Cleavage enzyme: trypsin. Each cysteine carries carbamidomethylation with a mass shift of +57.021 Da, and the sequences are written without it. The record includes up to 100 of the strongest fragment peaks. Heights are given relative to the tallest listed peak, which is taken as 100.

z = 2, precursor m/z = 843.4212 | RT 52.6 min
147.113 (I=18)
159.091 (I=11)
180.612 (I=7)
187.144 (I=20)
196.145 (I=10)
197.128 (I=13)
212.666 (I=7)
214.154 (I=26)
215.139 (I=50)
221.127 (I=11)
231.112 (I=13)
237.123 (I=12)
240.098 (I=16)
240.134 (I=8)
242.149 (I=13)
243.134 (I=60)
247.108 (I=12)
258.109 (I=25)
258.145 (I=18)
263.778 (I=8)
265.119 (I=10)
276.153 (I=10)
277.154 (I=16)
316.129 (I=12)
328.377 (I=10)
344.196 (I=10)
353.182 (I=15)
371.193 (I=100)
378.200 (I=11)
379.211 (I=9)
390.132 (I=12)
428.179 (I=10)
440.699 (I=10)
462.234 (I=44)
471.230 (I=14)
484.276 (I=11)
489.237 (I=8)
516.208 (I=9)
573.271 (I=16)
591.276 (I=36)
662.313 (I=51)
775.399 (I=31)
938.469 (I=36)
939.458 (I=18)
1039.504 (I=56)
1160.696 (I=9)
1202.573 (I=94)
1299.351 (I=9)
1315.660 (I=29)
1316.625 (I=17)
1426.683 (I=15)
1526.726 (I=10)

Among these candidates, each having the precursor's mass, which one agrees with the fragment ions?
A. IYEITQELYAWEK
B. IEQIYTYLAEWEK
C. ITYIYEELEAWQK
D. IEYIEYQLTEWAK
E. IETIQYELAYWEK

Answer: B

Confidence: confident
Fragment assignments: 371.193: b3 | 1202.573: y9 | 243.134: b2 | 1039.504: y8 | 662.313: y5 | 215.139: a2 | 462.234: y3 | 938.469: y7 | 591.276: y4 | 775.399: y6 | 1315.660: y10 | 214.154: int(QI-CO) | 258.109: int(EQ) | 258.145: y2-H2O | 147.113: y1 | 573.271: y4-H2O | 240.098: int(EQ-H2O) | 277.154: int(IY) | 353.182: b3-H2O | 1426.683: y11-NH3 | 242.149: int(QI) | 237.123: int(YT-CO) | 316.129: int(EW) | 247.108: int(YT-H2O) | 484.276: b4 | 159.091: imm W | 378.200: int(IYT) | 265.119: int(YT) | 276.153: y2 | 428.179: int(YTY) | 516.208: int(AEWE)